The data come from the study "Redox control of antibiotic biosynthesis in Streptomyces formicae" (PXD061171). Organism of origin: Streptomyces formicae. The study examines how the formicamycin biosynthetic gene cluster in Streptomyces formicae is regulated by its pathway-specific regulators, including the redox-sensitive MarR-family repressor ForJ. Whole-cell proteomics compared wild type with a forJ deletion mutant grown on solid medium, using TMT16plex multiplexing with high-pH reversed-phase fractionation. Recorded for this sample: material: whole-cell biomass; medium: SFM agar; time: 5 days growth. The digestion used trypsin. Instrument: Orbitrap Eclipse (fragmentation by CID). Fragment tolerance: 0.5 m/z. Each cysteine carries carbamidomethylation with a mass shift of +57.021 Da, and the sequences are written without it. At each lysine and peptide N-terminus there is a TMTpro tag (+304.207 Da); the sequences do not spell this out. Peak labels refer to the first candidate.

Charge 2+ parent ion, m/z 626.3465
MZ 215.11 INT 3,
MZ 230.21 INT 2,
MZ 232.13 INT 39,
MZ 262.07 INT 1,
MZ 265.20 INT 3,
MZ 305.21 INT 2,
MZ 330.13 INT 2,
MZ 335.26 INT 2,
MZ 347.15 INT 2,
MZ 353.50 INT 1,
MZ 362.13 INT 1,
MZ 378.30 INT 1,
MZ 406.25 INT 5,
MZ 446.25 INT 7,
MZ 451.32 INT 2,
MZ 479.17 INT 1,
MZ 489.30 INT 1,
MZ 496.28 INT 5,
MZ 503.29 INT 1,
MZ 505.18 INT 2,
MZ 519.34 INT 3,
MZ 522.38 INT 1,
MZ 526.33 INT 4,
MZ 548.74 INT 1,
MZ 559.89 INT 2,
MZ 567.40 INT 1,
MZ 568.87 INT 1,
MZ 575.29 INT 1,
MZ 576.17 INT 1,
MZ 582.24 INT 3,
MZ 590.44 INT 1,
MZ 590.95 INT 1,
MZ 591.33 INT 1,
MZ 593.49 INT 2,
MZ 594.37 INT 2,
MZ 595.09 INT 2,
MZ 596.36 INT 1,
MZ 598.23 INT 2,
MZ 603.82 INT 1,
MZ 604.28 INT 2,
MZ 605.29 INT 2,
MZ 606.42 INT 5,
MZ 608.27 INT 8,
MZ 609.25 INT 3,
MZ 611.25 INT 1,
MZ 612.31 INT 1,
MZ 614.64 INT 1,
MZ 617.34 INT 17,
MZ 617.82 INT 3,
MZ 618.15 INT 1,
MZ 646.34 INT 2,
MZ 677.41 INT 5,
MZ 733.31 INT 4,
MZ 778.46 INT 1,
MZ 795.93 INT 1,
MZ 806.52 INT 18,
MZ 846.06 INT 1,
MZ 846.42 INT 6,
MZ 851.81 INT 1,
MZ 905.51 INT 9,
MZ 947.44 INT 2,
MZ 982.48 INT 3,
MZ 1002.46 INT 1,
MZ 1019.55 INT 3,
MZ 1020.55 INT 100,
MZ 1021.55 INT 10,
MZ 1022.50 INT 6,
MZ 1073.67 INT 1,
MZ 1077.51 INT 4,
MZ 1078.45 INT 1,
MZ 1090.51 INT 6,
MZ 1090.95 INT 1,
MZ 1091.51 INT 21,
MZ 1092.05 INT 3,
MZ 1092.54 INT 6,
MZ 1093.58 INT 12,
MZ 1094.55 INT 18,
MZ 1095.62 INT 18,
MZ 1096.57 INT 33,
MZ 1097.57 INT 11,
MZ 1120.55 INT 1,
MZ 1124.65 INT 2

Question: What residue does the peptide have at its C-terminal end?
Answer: Arginine (R)

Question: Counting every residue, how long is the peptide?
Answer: 9 residues.

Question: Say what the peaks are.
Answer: y2 232.13, y4 446.25, y6 646.34, y7 733.31, y8 846.42, b1 406.25, b2 519.34, b3 606.42, b4 677.41, b5 806.52, b6 905.51, b7 1020.55, b8 1077.51, y2-NH3 215.11, precursor-H2O²⁺ 617.34, b7 isotope 1021.55, b8 isotope 1078.45

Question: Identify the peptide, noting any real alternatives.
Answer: TLSAEVDGR
Estimated confidence: confident, 99%

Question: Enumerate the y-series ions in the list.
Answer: y2, y4, y6, y7 and y8.

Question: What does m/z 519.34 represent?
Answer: mz=519.34; ion=b2; description=the first 2 residues (TL), charge 1+

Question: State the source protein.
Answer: Putative esterase (KY5_3426c, A0A291QAG9), residues 190 to 198.